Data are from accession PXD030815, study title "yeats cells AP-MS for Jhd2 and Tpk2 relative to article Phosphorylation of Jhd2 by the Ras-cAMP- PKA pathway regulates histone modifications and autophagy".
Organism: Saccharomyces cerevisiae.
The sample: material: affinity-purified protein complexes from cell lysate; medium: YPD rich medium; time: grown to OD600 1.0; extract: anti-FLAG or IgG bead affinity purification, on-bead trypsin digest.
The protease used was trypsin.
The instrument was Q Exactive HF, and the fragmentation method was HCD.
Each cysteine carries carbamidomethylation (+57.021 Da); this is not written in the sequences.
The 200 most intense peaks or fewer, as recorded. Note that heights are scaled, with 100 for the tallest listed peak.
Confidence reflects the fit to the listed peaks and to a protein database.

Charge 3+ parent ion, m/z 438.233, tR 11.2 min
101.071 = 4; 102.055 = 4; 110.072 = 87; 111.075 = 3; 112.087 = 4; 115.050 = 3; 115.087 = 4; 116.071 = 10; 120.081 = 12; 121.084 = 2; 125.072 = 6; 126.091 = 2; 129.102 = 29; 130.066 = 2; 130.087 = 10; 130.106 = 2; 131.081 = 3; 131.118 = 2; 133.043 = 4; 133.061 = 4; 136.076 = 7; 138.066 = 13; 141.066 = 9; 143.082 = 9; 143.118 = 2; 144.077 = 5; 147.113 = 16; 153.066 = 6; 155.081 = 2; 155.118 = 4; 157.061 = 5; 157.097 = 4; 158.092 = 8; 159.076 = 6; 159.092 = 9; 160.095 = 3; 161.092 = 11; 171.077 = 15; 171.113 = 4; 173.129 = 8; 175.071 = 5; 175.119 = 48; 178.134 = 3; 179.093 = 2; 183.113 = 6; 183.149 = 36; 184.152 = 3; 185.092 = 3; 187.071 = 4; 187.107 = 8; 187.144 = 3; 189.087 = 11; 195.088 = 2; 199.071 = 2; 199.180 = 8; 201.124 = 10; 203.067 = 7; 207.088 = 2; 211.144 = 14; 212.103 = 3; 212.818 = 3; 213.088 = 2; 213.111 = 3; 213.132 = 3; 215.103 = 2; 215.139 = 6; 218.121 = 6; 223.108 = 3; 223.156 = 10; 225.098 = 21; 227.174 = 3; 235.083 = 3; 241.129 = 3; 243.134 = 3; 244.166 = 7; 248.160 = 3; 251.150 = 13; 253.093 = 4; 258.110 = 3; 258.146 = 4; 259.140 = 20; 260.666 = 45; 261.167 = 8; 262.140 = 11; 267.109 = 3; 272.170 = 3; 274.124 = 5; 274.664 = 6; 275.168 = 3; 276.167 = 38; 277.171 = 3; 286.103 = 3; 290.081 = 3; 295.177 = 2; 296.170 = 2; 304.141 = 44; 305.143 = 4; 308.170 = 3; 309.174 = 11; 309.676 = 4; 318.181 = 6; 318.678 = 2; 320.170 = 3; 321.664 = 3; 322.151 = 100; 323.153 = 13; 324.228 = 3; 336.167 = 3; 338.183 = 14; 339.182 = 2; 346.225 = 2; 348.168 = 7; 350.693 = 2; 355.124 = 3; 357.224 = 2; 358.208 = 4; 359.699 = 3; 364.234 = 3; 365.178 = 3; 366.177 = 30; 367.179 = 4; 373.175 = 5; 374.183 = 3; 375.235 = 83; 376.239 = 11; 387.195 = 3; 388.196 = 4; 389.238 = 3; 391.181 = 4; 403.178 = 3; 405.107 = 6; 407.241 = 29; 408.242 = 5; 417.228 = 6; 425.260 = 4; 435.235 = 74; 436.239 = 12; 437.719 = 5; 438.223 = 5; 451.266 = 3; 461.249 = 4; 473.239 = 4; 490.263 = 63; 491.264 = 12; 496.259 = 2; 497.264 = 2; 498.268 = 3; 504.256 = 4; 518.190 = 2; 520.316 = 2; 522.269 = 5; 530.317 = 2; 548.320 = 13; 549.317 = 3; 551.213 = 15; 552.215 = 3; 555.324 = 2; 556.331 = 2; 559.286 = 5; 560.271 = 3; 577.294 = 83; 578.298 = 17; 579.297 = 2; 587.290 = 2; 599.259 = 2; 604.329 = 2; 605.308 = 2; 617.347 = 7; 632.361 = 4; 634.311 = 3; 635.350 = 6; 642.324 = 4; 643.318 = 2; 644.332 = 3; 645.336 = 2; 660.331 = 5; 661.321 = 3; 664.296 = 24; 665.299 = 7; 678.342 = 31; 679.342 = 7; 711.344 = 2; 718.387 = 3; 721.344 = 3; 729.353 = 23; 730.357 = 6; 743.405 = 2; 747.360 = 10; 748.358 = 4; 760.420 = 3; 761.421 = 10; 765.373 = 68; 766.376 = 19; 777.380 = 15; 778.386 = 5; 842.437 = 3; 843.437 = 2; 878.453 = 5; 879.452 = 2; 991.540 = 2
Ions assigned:
imm. H 110.072
imm. H 13C 111.075
imm. R-17 112.087
a2 157.097
y1-17 158.092
ST-28 internal 161.092
ST-18 internal 171.077
IS-28 internal 173.129
SD-28 internal 175.071
y1 175.119
IS-18 internal 183.113
b2 185.092
DV-28 internal 187.107
ST internal 189.087
II-28 internal 199.180
IS internal 201.124
SD internal 203.067
SH-18 internal 207.088
DV internal 215.103
b4^2 218.121
HI-28 internal 223.156
SH internal 225.098
II internal 227.174
HI internal 251.150
y2-17 259.140
b5^2 274.664
b5^2 13C 275.168
y2 276.167
y2 13C 277.171
b3-18 304.141
b3-18 13C 305.143
b6-18^2 309.174
b6-18^2 13C 309.676
b6^2 318.181
SHI-18 internal 320.170
b3 322.151
b3 13C 323.153
SHI internal 338.183
y3-18 357.224
y3-17 358.208
b7-18^2 359.699
HII internal 364.234
y3 375.235
y3 13C 376.239
a4 407.241
a4 13C 408.242
b4-18 417.228
b4 435.235
b4 13C 436.239
SHII internal 451.266
y4-17 473.239
y4 490.263
y4 13C 491.264
b5 548.320
y5-18 559.286
y5-17 560.271
y5 577.294
y5 13C 578.298
y5 13C2 579.297
b6-18 617.347
b6 635.350
y6-18 660.331
y6-17 661.321
y6 678.342
y6 13C 679.342
b7-18 718.387
y7-18 747.360
y7-18 13C 748.358
y7 765.373
y7 13C 766.376
y8 878.453
y8 13C 879.452
y9 991.540
Rank 1: PSHIISTSDVTR, probability 99%
Modifications: none
Theoretical neutral mass: 1311.6783 Da
Intensity explained: 62%
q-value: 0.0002
Precursor neutral mass: 1311.677 Da
Stretches of unproven order: P1-S2